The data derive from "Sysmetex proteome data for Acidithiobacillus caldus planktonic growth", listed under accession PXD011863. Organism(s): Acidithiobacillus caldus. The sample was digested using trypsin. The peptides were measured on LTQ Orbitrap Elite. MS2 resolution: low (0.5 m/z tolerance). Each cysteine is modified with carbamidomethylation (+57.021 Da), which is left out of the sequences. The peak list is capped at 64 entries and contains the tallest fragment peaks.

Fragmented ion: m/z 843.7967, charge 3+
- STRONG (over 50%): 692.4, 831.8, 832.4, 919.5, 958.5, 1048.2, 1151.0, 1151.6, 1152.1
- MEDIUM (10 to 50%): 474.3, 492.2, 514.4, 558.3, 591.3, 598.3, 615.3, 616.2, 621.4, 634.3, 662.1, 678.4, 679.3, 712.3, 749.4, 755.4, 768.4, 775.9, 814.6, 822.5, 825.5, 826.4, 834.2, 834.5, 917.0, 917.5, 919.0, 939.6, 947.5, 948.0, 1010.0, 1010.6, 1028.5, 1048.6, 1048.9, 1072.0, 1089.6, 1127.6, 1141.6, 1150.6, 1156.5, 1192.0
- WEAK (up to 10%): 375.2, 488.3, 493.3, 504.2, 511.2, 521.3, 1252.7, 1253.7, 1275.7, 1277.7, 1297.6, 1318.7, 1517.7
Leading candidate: ALPLGTVLTLPATGSEMNAFAVVTR [fairly high, 90%]
PTMs: none
Calculated monoisotopic mass: 2528.3672 Da
Share of listed intensity explained: 19%
Bond coverage: 7 of 24
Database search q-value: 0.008
From protein: Aldehyde reductase (BAE27_03535, A0A1E7YQ34)
Organism: Acidithiobacillus caldus
Precursor neutral mass: 2528.368 Da
Residues the ladder does not order: A1-V7, L8-T9, P11-A19, F20-A21, T24-R25
Peaks accounted for:
y(3) 375.2
y(4) 474.3
y(6) 692.4
y(15)^2+ 775.9
y(16)^2+ 832.4
y(18)^2+ 939.6
b(19)^2+ 919.5
b(21)^2+ 1028.5
b(23)^2+ 1127.6
b(7)-18 634.3